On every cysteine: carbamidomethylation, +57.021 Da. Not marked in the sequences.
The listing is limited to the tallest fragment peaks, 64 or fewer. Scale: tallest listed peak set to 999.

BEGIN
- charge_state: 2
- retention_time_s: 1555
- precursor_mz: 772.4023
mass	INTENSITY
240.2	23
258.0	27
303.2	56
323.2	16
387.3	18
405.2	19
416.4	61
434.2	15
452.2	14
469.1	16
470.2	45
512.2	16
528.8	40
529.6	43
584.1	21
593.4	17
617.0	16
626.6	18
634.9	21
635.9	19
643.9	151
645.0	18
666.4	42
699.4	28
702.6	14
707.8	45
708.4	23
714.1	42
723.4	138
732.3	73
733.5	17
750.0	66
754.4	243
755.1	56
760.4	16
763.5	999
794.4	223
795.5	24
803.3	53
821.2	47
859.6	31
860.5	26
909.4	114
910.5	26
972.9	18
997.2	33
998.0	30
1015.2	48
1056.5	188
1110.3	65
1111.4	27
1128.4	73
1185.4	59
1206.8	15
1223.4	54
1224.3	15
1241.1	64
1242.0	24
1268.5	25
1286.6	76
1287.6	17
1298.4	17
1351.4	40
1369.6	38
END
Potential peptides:
#1 EKTEFDAGHILGAR, very strong, 99%
Formula: C67H106N20O22; Monoisotopic mass: 1542.7791 Da; Error: +7.1 ppm; Bond coverage: 12 of 13; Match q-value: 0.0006; Protein: Rhodanese-related sulfurtransferase (C8U37_10719, A0A2T5ILE6); Residues: 57-70; Residues whose order the peaks leave open: G12-A13
Peak identities: y3 (303.2), y6 (666.4), y7 (723.4), y8 (794.4), y9 (909.4), y10 (1056.5), y10²⁺ (528.8), y11 (1185.4), y12 (1286.6), y12²⁺ (643.9), y13²⁺ (707.8), b2 (258.0), b7 (821.2), b9 (1015.2), b10 (1128.4), b13 (1369.6), y12-H2O (1268.5), b2-H2O (240.2), b4-H2O (470.2), b6-H2O (732.3), b7-H2O (803.3), b11-H2O (1223.4), b13-H2O (1351.4), prec-H2O²⁺ (763.5), y8+i (795.5), y9+i (910.5), b11-H2O+i (1224.3), y12+i (1287.6)

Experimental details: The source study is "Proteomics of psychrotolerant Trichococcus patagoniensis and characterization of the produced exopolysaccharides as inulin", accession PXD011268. The sample was taken from Trichococcus patagoniensis. Recorded for this sample: strain: DSM 18806T; material: cells; treatment: growth at 0 °C; extract: French press lysate, in-gel tryptic digest; fraction: gel slice d. Cleaved with trypsin. Instrument used: LTQ Orbitrap. Fragmentation used: CID. Fragment m/z values are accurate only to about 0.5.